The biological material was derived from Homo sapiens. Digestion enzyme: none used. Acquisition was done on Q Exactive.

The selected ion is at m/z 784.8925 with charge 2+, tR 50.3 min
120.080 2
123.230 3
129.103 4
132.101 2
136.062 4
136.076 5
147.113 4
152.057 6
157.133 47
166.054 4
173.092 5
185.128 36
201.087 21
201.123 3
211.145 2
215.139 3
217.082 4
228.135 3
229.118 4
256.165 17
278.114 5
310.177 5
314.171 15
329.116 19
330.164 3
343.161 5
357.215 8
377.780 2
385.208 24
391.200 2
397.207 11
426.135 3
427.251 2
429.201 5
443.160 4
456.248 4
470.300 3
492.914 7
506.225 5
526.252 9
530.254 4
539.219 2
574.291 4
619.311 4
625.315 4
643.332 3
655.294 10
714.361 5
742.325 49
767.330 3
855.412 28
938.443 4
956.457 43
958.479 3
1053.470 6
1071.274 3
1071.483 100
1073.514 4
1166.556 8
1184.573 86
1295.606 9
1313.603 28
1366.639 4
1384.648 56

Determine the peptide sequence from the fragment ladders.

Charge 2+ and m/z 784.8925 put the neutral mass of the precursor at 1567.770 Da.

y series, C-terminal end first, starting from the mass of water plus a proton (19.018):
y1 147.113: +128.095 = K
y2 310.177: +163.064 = Y
y3 397.207: +87.030 = S
y4 526.252: +129.045 = E
y5 655.294: +129.042 = E
y6 742.325: +87.031 = S
y7 855.412: +113.087 = L/I
y8 956.457: +101.045 = T
y9 1071.483: +115.026 = D
y10 1184.573: +113.090 = L/I
y11 1313.603: +129.030 = E
y12 1384.648: +71.045 = A
Difference between MH+ and the last y ion: 184.13 = maybe A + L/I; order not shown

b series from the N-terminal end, starting value H+ (1.007):
b2 185.128: +184.121 = maybe A + L/I; order not shown
b3 256.165: +71.037 = A
b4 385.208: +129.043 = E
b? 714.361: +329.153 = residues not identified by this step

So far the sequence reads (184.121 Da)AELDTLSEESYK, with masses in place of the unread parts. Leu and Ile weigh the same, so both are written L.

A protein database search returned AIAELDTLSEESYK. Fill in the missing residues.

AI accounts for the 184.121 gap (calc. 184.121).
Whole peptide: calculated 1567.762 Da, measured 1567.770.

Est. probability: 99%
Fragment annotation:
129.10 y1-H2O
136.08 Y immonium
147.11 y1
157.13 a2
173.09 int. AE-CO
185.13 b2
201.09 int. AE
201.12 int. LS
215.14 int. TL
217.08 int. DT
229.12 int. LD
256.17 b3
310.18 y2
314.17 int. IAE
330.16 int. LDT
357.22 a4
385.21 b4
397.21 y3
429.20 int. AELD
526.25 y4
655.29 y5
714.36 b7
742.33 y6
855.41 y7
938.44 y8-H2O
956.46 y8
1053.47 y9-H2O
1071.48 y9
1166.56 y10-H2O
1184.57 y10
1295.61 y11-H2O
1313.60 y11
1366.64 y12-H2O
1384.65 y12